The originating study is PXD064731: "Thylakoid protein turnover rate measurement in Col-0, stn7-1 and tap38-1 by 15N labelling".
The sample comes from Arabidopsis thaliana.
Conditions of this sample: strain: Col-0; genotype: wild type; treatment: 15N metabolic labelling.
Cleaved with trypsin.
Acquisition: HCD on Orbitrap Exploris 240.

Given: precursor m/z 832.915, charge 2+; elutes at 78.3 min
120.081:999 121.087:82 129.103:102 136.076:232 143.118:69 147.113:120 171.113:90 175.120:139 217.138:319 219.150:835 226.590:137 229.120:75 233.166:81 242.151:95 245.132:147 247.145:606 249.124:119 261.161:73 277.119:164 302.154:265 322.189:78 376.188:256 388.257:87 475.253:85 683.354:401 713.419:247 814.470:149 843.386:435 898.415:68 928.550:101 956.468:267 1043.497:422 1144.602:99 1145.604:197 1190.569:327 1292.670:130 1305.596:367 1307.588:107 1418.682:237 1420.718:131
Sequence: VFLDFSLC[+57.0215]PTYFR [99%]
Intensity explained: 66%
Bonds covered: 9 of 12
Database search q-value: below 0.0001
Order taken from the database: V1-F2, P9-Y11
Ion assignments: F immonium at 120.081, Y immonium at 136.076, y1 at 175.120, a2 at 219.150, int LD at 229.120, int FL-CO at 233.166, b2 at 247.145, int FL at 261.161, y2 at 322.189, int FLD at 376.188, b4 at 475.253, y5 at 683.354, y6 at 843.386, y7 at 956.468, y8 at 1043.497, y9 at 1190.569, y10 at 1305.596, y11 at 1418.682